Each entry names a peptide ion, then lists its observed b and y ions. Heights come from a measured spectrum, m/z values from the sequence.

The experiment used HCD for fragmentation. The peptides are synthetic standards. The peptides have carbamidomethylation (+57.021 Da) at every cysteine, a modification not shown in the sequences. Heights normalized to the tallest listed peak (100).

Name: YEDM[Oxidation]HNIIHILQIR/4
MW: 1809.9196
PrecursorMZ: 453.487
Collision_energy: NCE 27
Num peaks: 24
175.119 18 y1
288.203 8 y2
293.113 20 b2
321.719 5 y5^2
390.248 43 y6^2
390.506 8 b9^3
403.642 9 b6^2
408.140 12 b3
416.262 45 y3
419.591 20 y10^3
446.790 6 y7^2
468.603 23 y11^3
503.332 8 y8^2
506.945 72 y12^3
529.346 100 y4
549.959 51 y13^3
560.353 17 y9^2
585.256 31 b9^2
628.883 24 y10^2
642.430 68 y5
779.489 40 y6
892.573 5 y7
919.361 7 b7
1032.446 14 b8

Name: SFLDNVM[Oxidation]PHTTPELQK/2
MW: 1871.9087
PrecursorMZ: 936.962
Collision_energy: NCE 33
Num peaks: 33
147.113 20 y1
235.108 50 b2
275.171 23 y2
348.192 9 b3
388.255 18 y3
463.219 13 b4
477.256 4 y8^2
525.783 8 y9^2
577.262 13 b5
599.300 7 y10^2
614.351 60 y5
648.834 2 y11^2
676.330 22 b6
705.856 13 y12^2
715.398 18 y6
763.369 8 y13^2
799.880 2 b14^2
816.446 17 y7
819.911 7 y14^2
823.365 10 b7
893.446 2 y15^2
920.418 2 b8
953.505 19 y8
1050.558 100 y9
1057.477 5 b9
1158.525 6 b10
1197.593 19 y10
1259.573 7 b11
1296.662 5 y11
1410.705 8 y12
1485.668 8 b13
1525.732 7 y13
1598.752 10 b14

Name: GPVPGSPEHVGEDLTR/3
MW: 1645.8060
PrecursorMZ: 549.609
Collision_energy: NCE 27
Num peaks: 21
155.081 27 b2
175.119 1 y1
254.150 11 b3
351.203 1 b4
389.251 5 y3
429.709 1 b9^2
463.738 2 y8^2
504.278 1 y4
576.786 6 y10^2
620.302 5 y11^2
633.320 1 y5
648.813 6 y12^2
686.331 1 b14^2
690.342 5 y6
697.339 100 y13^2
746.873 5 y14^2
789.410 2 y7
926.469 2 y8
1055.512 1 y9
1152.564 1 y10
1296.618 1 y12

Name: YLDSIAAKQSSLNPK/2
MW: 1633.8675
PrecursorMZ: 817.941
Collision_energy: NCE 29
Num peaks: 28
147.113 12 y1
244.166 100 y2
277.155 19 b2
358.208 20 y3
392.182 25 b3
479.214 29 b4
522.296 11 y10^2
558.325 8 y5
578.838 5 y11^2
592.298 5 b5
622.354 40 y12^2
645.357 18 y6
663.335 9 b6
679.867 45 y13^2
734.372 7 b7
736.409 17 y14^2
773.415 36 y7
901.510 35 y8
972.547 54 y9
990.525 11 b9
1043.584 93 y10
1077.557 5 b10
1156.668 12 y11
1164.589 5 b11
1243.700 9 y12
1277.674 5 b12
1358.727 21 y13
1391.717 34 b13

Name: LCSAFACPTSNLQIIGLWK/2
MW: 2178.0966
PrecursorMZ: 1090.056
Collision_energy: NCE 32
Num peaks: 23
147.113 8 y1
274.122 38 b2
333.192 39 y2
361.154 20 b3
432.191 15 b4
446.276 6 y3
503.298 53 y4
579.260 10 b5
616.382 45 y5
650.297 13 b6
685.396 7 y12^2
729.466 24 y6
765.411 2 y13^2
810.327 6 b7
857.524 15 y7
970.608 10 y8
1171.683 13 y10
1272.731 7 y11
1369.784 100 y12
1529.814 36 y13
1600.852 21 y14
1747.920 10 y15
1905.989 2 y17

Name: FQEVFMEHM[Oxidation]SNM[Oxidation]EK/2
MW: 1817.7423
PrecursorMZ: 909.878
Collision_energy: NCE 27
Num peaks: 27
147.113 9 y1
276.134 93 b2
405.177 100 b3
423.191 8 y3
504.245 46 b4
537.234 6 y4
624.266 21 y5
651.314 11 b5
658.259 16 y10^2
707.794 23 y11^2
771.301 16 y6
772.304 33 b12^2
772.315 33 y12^2
782.354 8 b6
836.344 11 y13^2
908.360 30 y7
911.397 7 b7
1037.403 27 y8
1048.456 9 b8
1168.443 31 y9
1195.491 10 b9
1315.512 51 y10
1396.566 6 b11
1414.580 12 y11
1543.601 22 b12
1543.623 22 y12
1672.644 4 b13

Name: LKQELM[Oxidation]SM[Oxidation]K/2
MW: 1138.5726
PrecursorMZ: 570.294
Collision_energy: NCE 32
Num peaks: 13
147.113 60 y1
242.186 70 b2
294.148 10 y2
370.245 34 b3
381.180 21 y3
499.287 8 b4
513.752 83 y8^2
528.216 21 y4
612.372 6 b5
641.300 25 y5
770.342 44 y6
898.401 100 y7
1026.496 8 y8

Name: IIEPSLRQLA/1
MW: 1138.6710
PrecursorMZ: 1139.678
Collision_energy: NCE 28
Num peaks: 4
784.468 100 y7
809.488 20 b7
937.547 6 b8
1050.631 9 b9

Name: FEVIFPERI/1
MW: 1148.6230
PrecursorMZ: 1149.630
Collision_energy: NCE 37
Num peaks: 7
277.118 100 b2
288.203 11 y2
376.187 73 b3
489.271 12 b4
514.298 15 y4
661.367 9 y5
873.519 17 y7